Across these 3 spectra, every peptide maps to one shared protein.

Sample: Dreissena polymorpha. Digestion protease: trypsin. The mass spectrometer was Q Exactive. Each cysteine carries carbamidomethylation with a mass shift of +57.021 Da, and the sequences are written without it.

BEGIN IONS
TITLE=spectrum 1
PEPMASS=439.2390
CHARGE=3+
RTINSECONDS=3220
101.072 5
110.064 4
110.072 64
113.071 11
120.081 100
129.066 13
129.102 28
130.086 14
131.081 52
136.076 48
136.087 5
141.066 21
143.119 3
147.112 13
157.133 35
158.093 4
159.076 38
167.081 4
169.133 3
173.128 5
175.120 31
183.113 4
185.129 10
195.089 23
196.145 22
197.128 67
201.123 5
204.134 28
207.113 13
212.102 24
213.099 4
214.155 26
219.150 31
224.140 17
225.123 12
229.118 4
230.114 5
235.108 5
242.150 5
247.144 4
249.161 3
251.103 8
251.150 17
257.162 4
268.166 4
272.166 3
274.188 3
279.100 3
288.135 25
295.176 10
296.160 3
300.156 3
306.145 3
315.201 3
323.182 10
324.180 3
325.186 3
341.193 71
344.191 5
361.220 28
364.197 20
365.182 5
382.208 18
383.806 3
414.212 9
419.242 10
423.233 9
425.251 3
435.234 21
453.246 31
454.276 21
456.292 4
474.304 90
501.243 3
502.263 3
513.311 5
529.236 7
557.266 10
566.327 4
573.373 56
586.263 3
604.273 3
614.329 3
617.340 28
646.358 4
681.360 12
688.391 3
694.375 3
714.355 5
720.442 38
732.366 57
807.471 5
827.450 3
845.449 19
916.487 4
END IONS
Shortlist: {"QLASALDYLHGK": "99%"}
Marked peaks: 101.072: a1 | 110.072: imm H | 129.102: y1-H2O | 130.086: y1-NH3 | 136.076: imm Y | 147.112: y1 | 204.134: y2 | 212.102: internal ASA-H2O | 214.155: a2 | 224.140: b2-H2O | 225.123: b2-NH3 | 230.114: internal ASA | 242.150: b2 | 295.176: b3-H2O | 296.160: b3-NH3 | 300.156: internal ALD | 323.182: y3-H2O | 341.193: y3 | 382.208: b4-H2O | 414.212: internal YLH | 423.233: y7 2+ | 453.246: b5-H2O | 454.276: y4 | 502.263: y9 2+ | 529.236: internal DYLH | 566.327: b6-H2O | 617.340: y5 | 681.360: b7-H2O | 714.355: y6-H2O | 732.366: y6 | 845.449: y7 | 916.487: y8

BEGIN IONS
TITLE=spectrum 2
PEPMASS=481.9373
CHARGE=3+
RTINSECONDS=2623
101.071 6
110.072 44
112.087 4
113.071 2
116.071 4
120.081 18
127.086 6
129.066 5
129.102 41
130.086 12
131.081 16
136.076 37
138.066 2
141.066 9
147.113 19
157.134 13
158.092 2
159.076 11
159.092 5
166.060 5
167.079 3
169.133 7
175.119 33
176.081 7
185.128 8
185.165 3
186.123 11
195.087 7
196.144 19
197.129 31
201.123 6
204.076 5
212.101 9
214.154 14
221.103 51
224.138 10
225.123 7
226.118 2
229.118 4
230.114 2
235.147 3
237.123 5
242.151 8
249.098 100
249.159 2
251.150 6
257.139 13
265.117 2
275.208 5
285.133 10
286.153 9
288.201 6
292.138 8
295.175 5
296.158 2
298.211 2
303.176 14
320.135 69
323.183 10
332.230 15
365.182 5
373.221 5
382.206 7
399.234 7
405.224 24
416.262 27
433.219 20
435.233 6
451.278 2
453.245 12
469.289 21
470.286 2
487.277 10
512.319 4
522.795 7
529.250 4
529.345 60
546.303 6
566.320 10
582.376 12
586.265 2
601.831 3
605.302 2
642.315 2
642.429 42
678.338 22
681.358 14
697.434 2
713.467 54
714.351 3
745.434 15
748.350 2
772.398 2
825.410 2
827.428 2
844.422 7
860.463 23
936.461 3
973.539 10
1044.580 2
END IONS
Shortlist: {"QLASALDYLHGKK": "99%"}
Marked peaks: 101.071: a1 | 110.072: imm H | 129.102: y1-H2O | 130.086: y1-NH3 | 136.076: imm Y | 147.113: y1 | 212.101: internal ASA-H2O | 214.154: a2 | 224.138: b2-H2O | 225.123: b2-NH3 | 230.114: internal ASA | 235.147: y4 2+ | 242.151: b2 | 275.208: y2 | 295.175: b3-H2O | 296.158: b3-NH3 | 323.183: internal HGK | 332.230: y3 | 373.221: y6 2+ | 382.206: b4-H2O | 451.278: y4-H2O | 453.245: b5-H2O | 469.289: y4 | 487.277: y8 2+ | 522.795: y9 2+ | 566.320: y10 2+ | 582.376: y5 | 601.831: y11 2+ | 681.358: b7-H2O | 745.434: y6 | 844.422: b8-H2O | 860.463: y7 | 973.539: y8 | 1044.580: y9

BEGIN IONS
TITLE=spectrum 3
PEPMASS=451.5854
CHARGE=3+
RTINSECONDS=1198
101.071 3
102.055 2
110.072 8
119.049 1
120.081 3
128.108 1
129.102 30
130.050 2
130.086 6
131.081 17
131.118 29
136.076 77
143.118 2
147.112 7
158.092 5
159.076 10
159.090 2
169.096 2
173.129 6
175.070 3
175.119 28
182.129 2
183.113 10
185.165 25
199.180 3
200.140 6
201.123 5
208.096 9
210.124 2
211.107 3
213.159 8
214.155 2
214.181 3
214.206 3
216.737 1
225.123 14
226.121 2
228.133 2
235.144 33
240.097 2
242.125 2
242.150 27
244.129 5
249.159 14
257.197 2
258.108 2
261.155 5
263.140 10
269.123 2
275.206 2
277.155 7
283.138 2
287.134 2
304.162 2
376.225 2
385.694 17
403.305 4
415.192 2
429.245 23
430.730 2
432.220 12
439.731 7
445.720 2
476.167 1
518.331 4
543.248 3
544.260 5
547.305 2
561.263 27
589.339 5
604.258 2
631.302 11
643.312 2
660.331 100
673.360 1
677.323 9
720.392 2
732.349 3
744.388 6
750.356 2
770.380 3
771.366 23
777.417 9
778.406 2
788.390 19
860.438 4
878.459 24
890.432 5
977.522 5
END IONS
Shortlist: {"VYLVTGSDDKKK": "99%"}
Marked peaks: 129.102: y1-H2O | 130.086: y1-NH3 | 136.076: imm Y | 147.112: y1 | 235.144: a2 | 257.197: y2-H2O | 263.140: b2 | 275.206: y2 | 376.225: b3 | 403.305: y3 | 430.730: y8-H2O 2+ | 439.731: y8 2+ | 518.331: y4 | 720.392: b7 | 777.417: y7 | 860.438: y8-H2O | 878.459: y8 | 977.522: y9

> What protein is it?
non-specific serine/threonine protein kinase (DPMN_129770, A0A9D4K0U8).

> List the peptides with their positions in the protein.
VYLVTGSDDKKK (21-32), QLASALDYLHGK (116-127), QLASALDYLHGKK (116-128).

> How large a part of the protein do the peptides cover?
25 out of 428 residues (6%).